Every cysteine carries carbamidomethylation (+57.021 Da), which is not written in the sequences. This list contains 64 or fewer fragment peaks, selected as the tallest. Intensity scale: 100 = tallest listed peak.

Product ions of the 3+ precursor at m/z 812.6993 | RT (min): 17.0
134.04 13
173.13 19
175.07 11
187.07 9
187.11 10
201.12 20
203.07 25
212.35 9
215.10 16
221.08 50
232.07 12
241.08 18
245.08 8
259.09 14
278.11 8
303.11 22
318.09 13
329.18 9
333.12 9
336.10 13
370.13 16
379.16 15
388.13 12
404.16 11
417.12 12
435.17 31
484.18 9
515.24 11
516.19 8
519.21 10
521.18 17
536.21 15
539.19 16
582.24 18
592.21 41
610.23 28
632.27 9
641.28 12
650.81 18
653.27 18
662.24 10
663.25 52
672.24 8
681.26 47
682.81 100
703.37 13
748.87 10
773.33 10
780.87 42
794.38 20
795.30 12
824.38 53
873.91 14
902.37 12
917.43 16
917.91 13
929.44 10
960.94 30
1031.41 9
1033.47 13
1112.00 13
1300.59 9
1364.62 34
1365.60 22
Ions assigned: [(703.37, "y6"), (1364.62, "y13"), (682.81, "y13²⁺"), (780.87, "y15²⁺ +PV"), (824.38, "y16²⁺ +S"), (873.91, "y17²⁺ +V"), (917.43, "y18²⁺ +S"), (960.94, "y19²⁺ +S"), (215.10, "b2 +VD"), (516.19, "b5 +DGE"), (650.81, "y13-CH4SO²⁺"), (748.87, "y15-CH4SO²⁺"), (672.24, "b7-H2O"), (187.11, "a2"), (417.12, "internal DDGE")]
ID: VDDGESSVSPVPSM[Oxidation]SGADSESRPK
How sure: probable
Precursor mass error: +0.1 ppm | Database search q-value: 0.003 | Order not shown by the fragments: V1-D2, D3-E5, P10-V11, P12-D18, S19-K24

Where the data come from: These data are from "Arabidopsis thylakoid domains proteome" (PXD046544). The biological material was derived from Arabidopsis thaliana. Experimental condition: strain: Col-0; genotype: wild type; material: thylakoid stroma lamellae fraction. Cleaved with trypsin. Instrument: Q Exactive; fragmentation: HCD.